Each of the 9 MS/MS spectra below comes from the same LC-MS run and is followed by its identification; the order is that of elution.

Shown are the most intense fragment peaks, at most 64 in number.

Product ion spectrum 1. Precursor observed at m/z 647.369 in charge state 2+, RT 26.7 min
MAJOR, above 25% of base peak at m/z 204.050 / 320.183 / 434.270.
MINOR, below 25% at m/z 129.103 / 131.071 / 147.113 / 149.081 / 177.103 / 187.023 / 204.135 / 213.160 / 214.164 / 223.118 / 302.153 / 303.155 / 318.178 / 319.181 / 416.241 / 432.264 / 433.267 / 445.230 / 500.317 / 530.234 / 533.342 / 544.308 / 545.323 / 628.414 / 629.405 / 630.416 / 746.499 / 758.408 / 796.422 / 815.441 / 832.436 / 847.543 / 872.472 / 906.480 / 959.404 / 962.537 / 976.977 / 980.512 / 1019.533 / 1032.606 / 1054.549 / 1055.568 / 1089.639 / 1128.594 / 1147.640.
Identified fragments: y1 at 147.11 | y6 at 746.50 | y7 at 847.54 | y9 at 1032.61 | y10 at 1089.64 | y10++ at 545.32 | b9 at 872.47 | b10 at 1019.53 | b11 at 1147.64 | y1-H2O at 129.10 | b6-H2O at 530.23 | a2 at 177.10
Peptide call: GFGGQTKPVFKK (very likely)

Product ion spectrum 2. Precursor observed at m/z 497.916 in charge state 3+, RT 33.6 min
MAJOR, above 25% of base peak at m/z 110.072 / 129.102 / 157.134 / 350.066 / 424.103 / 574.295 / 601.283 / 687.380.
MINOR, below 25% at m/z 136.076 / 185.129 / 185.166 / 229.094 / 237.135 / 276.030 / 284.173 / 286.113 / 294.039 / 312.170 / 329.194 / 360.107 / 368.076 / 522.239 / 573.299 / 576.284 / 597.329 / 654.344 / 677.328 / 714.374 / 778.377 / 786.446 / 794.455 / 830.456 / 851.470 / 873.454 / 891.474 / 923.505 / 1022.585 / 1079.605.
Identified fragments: y2 at 284.17 | y4 at 576.28 | y5 at 677.33 | y6 at 778.38 | y7 at 891.47 | b5 at 601.28 | b6 at 714.37 | y1-H2O at 129.10 | y7-H2O at 873.45 | internal DED at 360.11 | imm H at 110.07 | imm Y at 136.08
Peptide call: KDEDILTTYEHK (very likely)

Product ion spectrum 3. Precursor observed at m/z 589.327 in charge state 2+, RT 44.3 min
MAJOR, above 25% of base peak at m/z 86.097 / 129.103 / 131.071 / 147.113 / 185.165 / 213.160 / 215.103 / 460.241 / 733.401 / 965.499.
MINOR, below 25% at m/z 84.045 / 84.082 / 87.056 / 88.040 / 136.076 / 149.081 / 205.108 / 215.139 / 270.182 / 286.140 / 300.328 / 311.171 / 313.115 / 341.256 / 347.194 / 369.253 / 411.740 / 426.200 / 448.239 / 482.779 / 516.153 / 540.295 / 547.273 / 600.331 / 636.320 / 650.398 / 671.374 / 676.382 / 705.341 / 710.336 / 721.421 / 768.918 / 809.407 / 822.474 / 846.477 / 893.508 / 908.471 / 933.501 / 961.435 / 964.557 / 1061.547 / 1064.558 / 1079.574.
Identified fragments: y1 at 147.11 | y4 at 460.24 | y5 at 547.27 | y6 at 710.34 | y7 at 809.41 | y8 at 908.47 | y9 at 965.50 | y10 at 1064.56 | b2 at 213.16 | b3 at 270.18 | b4 at 369.25 | y1-H2O at 129.10 | a2 at 185.17 | a4 at 341.26 | imm E-H2O at 84.05 | imm K-NH3 at 84.08 | imm L/I at 86.10 | imm Y at 136.08
Peptide call: IVGVVYSPESK (near certain)

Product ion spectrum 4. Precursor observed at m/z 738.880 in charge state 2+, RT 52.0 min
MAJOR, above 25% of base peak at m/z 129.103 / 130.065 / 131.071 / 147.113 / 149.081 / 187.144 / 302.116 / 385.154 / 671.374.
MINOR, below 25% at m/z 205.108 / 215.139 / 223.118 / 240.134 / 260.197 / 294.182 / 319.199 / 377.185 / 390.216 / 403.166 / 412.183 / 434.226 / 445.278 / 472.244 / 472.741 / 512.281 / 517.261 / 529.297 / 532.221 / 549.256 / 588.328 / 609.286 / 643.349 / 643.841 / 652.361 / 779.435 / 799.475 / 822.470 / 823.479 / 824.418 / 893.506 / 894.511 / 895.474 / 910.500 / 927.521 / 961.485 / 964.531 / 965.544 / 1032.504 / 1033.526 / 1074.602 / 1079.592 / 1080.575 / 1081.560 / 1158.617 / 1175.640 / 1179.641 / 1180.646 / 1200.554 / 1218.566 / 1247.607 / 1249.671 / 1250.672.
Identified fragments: y1 at 147.11 | y2 at 260.20 | y4 at 445.28 | y6 at 671.37 | y7 at 799.48 | y8 at 927.52 | y9 at 1074.60 | y10 at 1175.64 | y10++ at 588.33 | y11++ at 652.36 | b2 at 302.12 | b3 at 403.17 | b10++ at 609.29 | y1-H2O at 129.10 | y8-NH3 at 910.50 | y9-NH3++ at 529.30 | y10-NH3 at 1158.62 | y11-H2O++ at 643.35 | y11-NH3++ at 643.84 | b3-H2O at 385.15 | b4-H2O at 532.22 | b10-NH3 at 1200.55 | internal QTF at 377.19 | internal PENA at 412.18
Peptide call: [Acetyl]-MQTFQKPENALK (near certain)

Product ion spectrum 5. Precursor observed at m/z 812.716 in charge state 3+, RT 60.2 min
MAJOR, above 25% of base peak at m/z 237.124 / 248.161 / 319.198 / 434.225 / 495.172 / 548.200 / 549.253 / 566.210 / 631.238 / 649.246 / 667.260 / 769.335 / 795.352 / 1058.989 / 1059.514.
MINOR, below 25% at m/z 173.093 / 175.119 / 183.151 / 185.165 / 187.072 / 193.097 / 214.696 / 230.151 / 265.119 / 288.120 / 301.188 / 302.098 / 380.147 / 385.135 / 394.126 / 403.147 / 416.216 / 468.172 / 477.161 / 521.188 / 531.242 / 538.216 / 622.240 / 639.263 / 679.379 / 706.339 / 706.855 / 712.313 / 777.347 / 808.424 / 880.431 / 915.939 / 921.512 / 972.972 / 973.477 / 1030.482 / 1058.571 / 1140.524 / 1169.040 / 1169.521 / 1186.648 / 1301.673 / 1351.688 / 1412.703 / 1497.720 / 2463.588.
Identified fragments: y1 at 175.12 | y5 at 679.38 | y6 at 808.42 | y7 at 921.51 | y8 at 1058.57 | y9 at 1186.65 | y10 at 1301.67 | y14++ at 880.43 | y15++ at 915.94 | y16++ at 972.97 | y17++ at 1030.48 | y18++ at 1058.99 | y19++ at 1140.52 | y20++ at 1169.04 | y16++ M+1 at 973.48
Peptide call: VGYGDNADEDVDKHIEYLVER (near certain)

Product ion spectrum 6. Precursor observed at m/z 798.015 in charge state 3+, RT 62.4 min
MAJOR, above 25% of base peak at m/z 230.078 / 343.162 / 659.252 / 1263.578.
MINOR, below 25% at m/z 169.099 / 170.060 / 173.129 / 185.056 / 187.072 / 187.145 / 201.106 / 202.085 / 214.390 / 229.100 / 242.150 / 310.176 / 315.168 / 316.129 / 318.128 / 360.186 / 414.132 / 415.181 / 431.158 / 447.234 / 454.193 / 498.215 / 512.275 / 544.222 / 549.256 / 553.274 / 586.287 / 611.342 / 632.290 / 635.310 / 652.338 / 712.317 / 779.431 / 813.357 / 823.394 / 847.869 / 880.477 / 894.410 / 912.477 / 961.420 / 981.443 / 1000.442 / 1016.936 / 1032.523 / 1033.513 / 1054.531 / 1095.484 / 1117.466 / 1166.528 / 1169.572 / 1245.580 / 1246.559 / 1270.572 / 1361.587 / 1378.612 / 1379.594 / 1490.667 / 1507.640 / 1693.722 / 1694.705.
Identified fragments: y2 at 310.18 | y4 at 586.29 | y8 at 894.41 | y9 at 981.44 | y10 at 1095.48 | y11 at 1166.53 | y12 at 1263.58 | y12++ at 632.29 | y13 at 1378.61 | y14 at 1507.64 | y15 at 1693.72 | y17++ at 961.42 | b2 at 230.08 | b3 at 343.16 | y12-NH3 at 1246.56 | y13-NH3 at 1361.59 | y18-NH3++ at 1016.94 | b4-NH3 at 454.19 | a2 at 202.09 | a3 at 315.17 | internal PA at 169.10 | internal PM-CO at 201.11 | internal PM at 229.10 | internal IQ at 242.15 | internal WE at 316.13 | internal MW at 318.13 | internal PMW at 415.18 | internal WED at 431.16 | internal PMWE at 544.22 | internal PMWED at 659.25
Peptide call: DNIQPMWEDPANSGGGHFEYK (near certain)

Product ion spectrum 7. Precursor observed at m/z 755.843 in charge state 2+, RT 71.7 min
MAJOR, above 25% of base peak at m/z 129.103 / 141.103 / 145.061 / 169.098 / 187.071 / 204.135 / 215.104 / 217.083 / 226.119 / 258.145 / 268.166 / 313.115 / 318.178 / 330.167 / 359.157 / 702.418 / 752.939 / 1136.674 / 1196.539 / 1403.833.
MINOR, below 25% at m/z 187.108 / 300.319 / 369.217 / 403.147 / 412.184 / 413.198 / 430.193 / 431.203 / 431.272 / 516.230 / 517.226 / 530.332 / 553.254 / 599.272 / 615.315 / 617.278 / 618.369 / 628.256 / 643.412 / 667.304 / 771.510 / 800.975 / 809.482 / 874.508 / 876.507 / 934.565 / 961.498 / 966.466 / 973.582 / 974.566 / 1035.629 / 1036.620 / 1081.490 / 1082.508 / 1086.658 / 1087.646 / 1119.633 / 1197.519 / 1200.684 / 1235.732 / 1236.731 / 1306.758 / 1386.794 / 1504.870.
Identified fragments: y4 at 553.25 | y5 at 667.30 | y7 at 966.47 | y8 at 1081.49 | b4 at 430.19 | y1-H2O at 129.10 | y2-H2O at 258.15 | b4-H2O at 412.18
Peptide call: NSIDDWLNNYEK (very likely)

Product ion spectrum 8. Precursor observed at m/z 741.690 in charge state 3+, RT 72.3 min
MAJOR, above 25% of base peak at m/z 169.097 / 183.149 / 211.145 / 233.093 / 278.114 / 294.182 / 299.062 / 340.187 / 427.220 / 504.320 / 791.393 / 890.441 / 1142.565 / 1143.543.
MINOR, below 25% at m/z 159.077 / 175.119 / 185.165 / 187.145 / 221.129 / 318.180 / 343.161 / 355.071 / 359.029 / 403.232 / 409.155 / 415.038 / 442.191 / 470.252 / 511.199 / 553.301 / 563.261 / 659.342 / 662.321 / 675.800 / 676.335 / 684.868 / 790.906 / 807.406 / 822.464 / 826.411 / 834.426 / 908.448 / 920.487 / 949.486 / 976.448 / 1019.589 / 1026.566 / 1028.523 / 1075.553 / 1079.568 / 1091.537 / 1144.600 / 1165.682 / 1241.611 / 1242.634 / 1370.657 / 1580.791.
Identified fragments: y2 at 294.18 | y4 at 504.32 | y9 at 1028.52 | y10 at 1142.57 | y11 at 1241.61 | y12 at 1370.66 | y14 at 1580.79 | y14++ at 790.91 | y15++ at 834.43 | b2 at 278.11 | b3 at 409.16 | y10-NH3++ at 563.26 | internal PIE at 340.19 | internal EVN at 343.16 | internal SPIE at 427.22 | internal PIEVN at 553.30
Peptide call: YNMFSPIEVNGDNTHPLFK (near certain)

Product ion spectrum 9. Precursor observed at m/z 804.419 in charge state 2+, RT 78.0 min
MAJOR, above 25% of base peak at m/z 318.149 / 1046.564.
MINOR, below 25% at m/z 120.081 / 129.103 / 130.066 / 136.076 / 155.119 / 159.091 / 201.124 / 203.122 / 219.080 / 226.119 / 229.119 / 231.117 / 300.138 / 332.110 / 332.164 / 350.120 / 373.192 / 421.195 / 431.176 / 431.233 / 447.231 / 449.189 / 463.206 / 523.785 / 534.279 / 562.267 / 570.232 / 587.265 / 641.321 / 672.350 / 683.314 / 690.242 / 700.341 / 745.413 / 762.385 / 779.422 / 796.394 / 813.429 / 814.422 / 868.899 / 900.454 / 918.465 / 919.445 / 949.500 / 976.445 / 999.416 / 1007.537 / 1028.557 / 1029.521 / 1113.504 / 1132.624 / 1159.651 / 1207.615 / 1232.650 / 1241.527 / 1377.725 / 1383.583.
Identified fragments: y7 at 745.41 | y9 at 949.50 | y10 at 1046.56 | y10++ at 523.79 | y11 at 1159.65 | y13 at 1377.73 | b2 at 231.12 | b3 at 318.15 | b4 at 449.19 | b5 at 562.27 | y1-H2O at 129.10 | y10-H2O at 1028.56 | y10-NH3 at 1029.52 | b3-H2O at 300.14 | b4-H2O at 431.18 | b6-H2O at 641.32 | a2 at 203.12 | a4 at 421.20 | a5 at 534.28 | internal IS at 201.12 | internal MS at 219.08 | internal MSM-H2O at 332.11 | internal SMI at 332.16 | internal MSM at 350.12 | internal MSMI at 463.21 | imm F at 120.08
Peptide call: VMSMIPGFGNNLISK (very likely)

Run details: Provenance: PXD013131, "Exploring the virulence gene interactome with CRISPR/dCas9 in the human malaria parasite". The sample was prepared from Plasmodium falciparum 3D7. Formaldehyde cross-linked ring-stage parasites, nuclear chromatin sonicated, anti-HA immunoprecipitation of dCas9-3HA, on-bead trypsin/LysC digestion, C18 StageTip desalting; nanoLC-MS/MS data-dependent label-free on Q Exactive HF-X. Sample conditions: strain: 3D7. Protease used: trypsin. The fragmentation method was HCD, and the measurements were made on Q Exactive HF-X.